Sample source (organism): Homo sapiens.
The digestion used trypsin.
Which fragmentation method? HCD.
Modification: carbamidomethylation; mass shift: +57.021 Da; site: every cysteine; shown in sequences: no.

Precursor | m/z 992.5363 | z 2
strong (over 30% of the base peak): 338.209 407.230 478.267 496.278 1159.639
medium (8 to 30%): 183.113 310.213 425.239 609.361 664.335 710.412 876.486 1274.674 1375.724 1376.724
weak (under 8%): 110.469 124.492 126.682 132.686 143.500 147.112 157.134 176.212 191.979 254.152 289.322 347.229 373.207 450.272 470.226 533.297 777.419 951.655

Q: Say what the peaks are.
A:
478.27,b5-H2O
407.23,b4-H2O
1159.64,y11
338.21,b3
496.28,b5
609.36,b6
1274.67,y12
876.49,y8
1376.72,y13 M+1
425.24,b4
1375.72,y13
710.41,b7
664.34,y6
310.21,a3
777.42,y7
533.30,y5
347.23,y3
373.21,internal SALT
147.11,y1

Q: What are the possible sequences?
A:
* [-17.0265]-QLLSALTDPSVVIMADSLK 99%

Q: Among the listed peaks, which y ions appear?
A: y1, y3, y5, y6, y7, y8, y11, y12 and y13.

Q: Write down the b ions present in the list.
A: b3, b4, b5, b6 and b7.

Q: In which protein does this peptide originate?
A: Oxysterol-binding protein-related protein 5 (OSBPL5, Q9H0X9), residues 116 to 134.

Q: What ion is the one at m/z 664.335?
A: Peak m/z 664.335 -> y6: the last 6 residues (MADSLK), charge 1+.